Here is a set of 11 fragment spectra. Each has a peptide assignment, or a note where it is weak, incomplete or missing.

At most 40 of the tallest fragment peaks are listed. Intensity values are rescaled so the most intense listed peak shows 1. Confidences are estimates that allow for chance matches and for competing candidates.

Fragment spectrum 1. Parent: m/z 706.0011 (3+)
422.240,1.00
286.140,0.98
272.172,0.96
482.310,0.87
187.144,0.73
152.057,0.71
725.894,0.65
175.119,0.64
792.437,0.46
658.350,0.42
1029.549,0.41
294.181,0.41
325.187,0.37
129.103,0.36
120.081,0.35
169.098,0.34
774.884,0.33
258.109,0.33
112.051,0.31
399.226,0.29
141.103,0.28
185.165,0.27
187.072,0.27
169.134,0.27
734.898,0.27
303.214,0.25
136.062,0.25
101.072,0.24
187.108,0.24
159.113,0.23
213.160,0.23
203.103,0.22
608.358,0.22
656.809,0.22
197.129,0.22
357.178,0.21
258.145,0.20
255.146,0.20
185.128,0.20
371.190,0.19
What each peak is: no assignments
Suggested sequence: no confident match

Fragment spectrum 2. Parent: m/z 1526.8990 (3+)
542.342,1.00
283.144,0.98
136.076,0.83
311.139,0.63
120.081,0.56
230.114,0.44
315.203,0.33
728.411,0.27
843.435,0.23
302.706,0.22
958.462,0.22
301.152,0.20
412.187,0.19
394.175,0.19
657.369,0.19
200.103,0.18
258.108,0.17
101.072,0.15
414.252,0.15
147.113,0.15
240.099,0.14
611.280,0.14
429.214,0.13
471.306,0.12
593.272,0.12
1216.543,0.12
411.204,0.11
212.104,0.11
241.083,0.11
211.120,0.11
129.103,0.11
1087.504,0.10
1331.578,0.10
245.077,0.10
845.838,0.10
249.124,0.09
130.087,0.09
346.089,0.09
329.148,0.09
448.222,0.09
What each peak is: no assignments
Suggested sequence: unidentified

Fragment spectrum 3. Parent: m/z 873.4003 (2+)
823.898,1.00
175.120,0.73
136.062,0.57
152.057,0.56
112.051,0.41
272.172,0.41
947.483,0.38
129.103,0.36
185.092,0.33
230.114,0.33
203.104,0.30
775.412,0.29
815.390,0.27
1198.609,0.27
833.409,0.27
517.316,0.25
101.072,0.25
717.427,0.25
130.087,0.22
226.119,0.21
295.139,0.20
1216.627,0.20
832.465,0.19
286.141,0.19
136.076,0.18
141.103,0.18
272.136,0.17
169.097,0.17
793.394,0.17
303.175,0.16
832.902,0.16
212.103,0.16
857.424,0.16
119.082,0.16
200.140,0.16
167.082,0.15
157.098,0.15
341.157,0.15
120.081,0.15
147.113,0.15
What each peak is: 175.120 is y1 +R; 303.175 is y2 +Q; 517.316 is y4 +TL; 717.427 is y6 +TV; 832.465 is y7 +D; 947.483 is y8 +D; 203.104 is b2 +TT; 1216.627 is y11-H3PO4; 185.092 is b2-H2O; 286.141 is b3-H2O; 101.072 is Q immonium
Suggested sequence: TTTQS(ph)SIDDTVTLQR
Estimated confidence: 0.65
Not ruled out: TTTQSS(ph)IDDTVTLQR [0.30]
The fragments leave the site open.

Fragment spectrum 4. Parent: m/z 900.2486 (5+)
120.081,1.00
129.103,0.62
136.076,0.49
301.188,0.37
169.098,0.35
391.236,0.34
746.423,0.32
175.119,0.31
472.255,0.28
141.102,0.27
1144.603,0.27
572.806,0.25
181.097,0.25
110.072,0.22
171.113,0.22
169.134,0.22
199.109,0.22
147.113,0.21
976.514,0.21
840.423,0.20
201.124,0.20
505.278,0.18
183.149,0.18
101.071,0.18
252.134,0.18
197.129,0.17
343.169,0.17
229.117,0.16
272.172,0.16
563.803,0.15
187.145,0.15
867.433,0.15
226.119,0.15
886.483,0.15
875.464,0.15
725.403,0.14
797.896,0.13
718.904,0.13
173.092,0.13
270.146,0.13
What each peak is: no assignments
Suggested sequence: none found

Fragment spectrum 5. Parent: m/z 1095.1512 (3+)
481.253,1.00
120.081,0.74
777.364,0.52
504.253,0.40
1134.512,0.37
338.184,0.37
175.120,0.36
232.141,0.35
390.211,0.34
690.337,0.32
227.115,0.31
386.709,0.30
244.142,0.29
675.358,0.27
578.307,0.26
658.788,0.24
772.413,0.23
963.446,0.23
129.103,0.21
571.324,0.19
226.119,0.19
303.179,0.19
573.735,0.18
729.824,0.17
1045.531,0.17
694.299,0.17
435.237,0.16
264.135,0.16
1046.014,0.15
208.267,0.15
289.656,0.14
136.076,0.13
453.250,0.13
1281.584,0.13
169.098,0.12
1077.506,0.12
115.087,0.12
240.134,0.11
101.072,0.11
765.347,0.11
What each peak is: no assignments
Suggested sequence: no reliable match

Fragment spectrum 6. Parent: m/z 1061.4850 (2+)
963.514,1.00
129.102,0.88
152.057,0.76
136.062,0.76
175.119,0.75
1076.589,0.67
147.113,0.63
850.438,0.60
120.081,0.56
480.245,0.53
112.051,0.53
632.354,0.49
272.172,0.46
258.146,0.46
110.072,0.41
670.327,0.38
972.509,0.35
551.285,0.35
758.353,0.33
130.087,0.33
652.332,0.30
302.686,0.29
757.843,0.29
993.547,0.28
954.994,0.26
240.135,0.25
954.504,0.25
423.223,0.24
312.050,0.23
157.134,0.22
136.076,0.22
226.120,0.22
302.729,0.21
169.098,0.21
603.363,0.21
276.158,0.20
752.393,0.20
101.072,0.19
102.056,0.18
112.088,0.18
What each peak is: no assignments
Suggested sequence: no reliable match

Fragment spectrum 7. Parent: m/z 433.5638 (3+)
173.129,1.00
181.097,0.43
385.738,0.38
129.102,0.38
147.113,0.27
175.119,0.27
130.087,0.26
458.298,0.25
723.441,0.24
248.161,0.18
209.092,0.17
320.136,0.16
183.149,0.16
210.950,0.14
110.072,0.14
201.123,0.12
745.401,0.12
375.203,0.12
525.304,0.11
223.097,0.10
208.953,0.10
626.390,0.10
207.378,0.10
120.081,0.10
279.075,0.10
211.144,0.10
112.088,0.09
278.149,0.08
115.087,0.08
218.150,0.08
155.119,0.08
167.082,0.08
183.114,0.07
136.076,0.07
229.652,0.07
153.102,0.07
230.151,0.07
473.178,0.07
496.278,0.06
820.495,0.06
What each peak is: 147.113 is y1 +K; 248.161 is y2 +T; 458.298 is y4 +PL; 229.652 is y4²⁺; 626.390 is y6 +PA; 723.441 is y7 +P; 820.495 is y8 +P; 201.123 is b2 +SL; 129.102 is y1-H2O; 130.087 is y1-NH3; 230.151 is y2-H2O; 183.114 is b2-H2O; 173.129 is a2; 183.149 is int LP-CO; 211.144 is int LP; 279.075 is int PT(ph); 473.178 is int PT(ph)PP
Suggested sequence: SLPT(ph)PPPAPLTK
Estimated confidence: 0.90
Not ruled out: S(ph)LPTPPPAPLTK [0.10]
The fragments leave the site open.

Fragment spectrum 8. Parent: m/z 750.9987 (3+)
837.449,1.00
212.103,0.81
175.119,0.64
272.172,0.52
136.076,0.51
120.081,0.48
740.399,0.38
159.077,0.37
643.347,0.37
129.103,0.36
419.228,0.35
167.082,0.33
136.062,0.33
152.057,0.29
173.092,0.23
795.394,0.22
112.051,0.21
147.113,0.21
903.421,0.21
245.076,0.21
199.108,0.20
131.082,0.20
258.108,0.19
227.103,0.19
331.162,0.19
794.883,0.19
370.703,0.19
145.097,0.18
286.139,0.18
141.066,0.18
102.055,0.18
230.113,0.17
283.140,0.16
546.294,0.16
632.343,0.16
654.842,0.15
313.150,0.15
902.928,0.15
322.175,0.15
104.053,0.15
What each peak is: no assignments
Suggested sequence: unidentified

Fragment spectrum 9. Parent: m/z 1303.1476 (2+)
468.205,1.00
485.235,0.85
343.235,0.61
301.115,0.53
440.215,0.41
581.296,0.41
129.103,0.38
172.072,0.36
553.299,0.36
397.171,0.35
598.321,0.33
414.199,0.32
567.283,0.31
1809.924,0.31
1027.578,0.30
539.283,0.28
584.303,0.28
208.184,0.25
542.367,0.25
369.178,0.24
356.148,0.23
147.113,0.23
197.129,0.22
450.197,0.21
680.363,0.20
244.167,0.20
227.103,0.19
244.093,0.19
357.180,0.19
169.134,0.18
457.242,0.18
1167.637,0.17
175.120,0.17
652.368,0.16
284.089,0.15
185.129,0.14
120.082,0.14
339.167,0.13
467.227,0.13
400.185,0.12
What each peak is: no assignments
Suggested sequence: no confident match

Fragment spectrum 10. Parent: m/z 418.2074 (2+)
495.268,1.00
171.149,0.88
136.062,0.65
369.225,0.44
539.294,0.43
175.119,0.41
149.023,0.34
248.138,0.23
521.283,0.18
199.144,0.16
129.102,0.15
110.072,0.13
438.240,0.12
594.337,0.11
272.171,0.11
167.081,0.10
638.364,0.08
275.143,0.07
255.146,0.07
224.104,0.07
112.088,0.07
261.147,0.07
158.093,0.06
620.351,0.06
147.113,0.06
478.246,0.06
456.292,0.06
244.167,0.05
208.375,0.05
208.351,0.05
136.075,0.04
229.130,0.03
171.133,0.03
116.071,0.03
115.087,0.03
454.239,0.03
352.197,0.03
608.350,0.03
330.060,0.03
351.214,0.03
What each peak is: 175.119 is y1 +R; 272.171 is y2 +P; 369.225 is y3 +P; 199.144 is b2 +VV; 158.093 is y1-NH3; 255.146 is y2-NH3; 351.214 is y3-H2O; 352.197 is y3-NH3; 438.240 is y4-H3PO4; 539.294 is y5-H3PO4; 638.364 is y6-H3PO4; 171.149 is a2; 112.088 is R-NH3 immonium
Suggested sequence: VVTS(ph)PPR
Estimated confidence: 0.90
Not ruled out: VVT(ph)SPPR [0.05]
The fragments leave the site open.

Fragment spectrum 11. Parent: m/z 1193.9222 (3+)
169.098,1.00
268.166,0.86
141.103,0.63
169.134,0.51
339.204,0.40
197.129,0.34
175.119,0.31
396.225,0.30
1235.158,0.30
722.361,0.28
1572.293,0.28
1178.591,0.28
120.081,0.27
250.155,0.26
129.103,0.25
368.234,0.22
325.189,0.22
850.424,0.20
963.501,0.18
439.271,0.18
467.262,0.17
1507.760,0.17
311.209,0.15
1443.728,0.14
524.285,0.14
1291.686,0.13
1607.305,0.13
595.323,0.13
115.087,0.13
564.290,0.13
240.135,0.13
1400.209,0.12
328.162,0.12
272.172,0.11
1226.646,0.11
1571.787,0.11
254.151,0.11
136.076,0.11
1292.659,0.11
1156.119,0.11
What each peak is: no assignments
Suggested sequence: no reliable match

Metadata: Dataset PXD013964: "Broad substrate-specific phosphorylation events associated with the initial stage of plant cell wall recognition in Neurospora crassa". The sample comes from Neurospora crassa. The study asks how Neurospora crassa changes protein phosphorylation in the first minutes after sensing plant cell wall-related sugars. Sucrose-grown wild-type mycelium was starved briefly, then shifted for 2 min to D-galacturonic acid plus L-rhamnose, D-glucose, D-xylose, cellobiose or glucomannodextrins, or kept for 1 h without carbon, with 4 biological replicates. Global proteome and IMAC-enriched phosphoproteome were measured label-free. The peptides were measured on Q Exactive.